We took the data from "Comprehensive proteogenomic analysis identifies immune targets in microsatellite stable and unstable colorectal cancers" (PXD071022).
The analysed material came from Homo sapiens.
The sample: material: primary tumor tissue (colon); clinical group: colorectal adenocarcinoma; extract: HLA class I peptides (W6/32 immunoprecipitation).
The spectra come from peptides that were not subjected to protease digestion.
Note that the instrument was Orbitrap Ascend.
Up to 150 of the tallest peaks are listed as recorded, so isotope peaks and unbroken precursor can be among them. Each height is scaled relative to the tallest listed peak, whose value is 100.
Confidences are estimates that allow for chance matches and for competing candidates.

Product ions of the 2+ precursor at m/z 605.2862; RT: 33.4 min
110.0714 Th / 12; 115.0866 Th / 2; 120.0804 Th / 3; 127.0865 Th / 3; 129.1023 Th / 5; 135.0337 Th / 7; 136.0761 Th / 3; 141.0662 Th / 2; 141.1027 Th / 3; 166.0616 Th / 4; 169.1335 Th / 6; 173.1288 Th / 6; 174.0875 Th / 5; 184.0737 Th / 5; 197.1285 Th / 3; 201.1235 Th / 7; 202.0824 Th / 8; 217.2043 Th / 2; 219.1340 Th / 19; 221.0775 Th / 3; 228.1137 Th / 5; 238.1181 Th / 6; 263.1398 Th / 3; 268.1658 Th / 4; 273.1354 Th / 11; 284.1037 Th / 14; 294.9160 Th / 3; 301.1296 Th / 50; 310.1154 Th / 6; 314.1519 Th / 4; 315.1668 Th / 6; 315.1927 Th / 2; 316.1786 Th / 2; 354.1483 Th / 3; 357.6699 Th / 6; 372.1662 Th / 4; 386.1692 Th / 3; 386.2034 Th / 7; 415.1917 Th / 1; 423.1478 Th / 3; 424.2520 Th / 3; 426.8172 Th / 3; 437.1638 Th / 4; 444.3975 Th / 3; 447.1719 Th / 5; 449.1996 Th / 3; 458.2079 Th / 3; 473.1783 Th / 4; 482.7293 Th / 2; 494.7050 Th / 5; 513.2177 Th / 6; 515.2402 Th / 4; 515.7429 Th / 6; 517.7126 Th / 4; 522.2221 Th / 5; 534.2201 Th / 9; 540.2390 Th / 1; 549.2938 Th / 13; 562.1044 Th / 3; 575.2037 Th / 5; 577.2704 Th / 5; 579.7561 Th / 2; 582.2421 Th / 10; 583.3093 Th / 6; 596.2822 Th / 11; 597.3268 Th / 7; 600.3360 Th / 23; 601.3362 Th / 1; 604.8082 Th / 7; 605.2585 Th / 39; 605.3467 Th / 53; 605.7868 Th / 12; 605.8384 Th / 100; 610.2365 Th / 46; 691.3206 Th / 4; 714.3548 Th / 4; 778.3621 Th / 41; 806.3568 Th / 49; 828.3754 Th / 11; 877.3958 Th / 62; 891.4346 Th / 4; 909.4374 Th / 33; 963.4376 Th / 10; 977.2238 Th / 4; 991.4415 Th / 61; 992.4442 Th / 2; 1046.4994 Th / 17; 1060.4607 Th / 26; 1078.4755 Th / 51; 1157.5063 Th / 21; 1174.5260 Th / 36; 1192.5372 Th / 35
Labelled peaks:
| m/z | ion |
|---|---|
| 110.0714 | imm(H) |
| 136.0761 | imm(Y) |
| 169.1335 | int(PV-CO) |
| 174.0875 | int(NS-CO) |
| 184.0737 | int(NS-H2O) |
| 197.1285 | int(PV) |
| 201.1235 | y2-H2O |
| 202.0824 | int(NS) |
| 219.1340 | y2 |
| 268.1658 | int(PVA) |
| 273.1354 | a2 |
| 301.1296 | b2 |
| 310.1154 | int(HGD) |
| 315.1668 | y3-H2O |
| 354.1483 | b6++ |
| 386.2034 | y4-H2O |
| 447.1719 | int(HGDH) |
| 473.1783 | b4 |
| 515.2402 | y10-NH3++ |
| 582.2421 | a5 |
| 583.3093 | y6-NH3 |
| 596.2822 | precursor-H2O++ |
| 600.3360 | y6 |
| 601.3362 | y6 isotope |
| 610.2365 | b5 |
| 778.3621 | a7 |
| 806.3568 | b7 |
| 877.3958 | b8 |
| 891.4346 | y9-H2O |
| 909.4374 | y9 |
| 963.4376 | a9 |
| 991.4415 | b9 |
| 992.4442 | b9 isotope |
| 1046.4994 | y10 |
| 1060.4607 | b10-H2O |
| 1078.4755 | b10 |
Sequences that fit:
* YHGDHPVANSL | 0.99
Mods: none | Chemical formula: C53H76N16O17 | Precursor error: +0.3 ppm | Share of listed intensity explained: 55% | Bonds covered: 9 of 10 | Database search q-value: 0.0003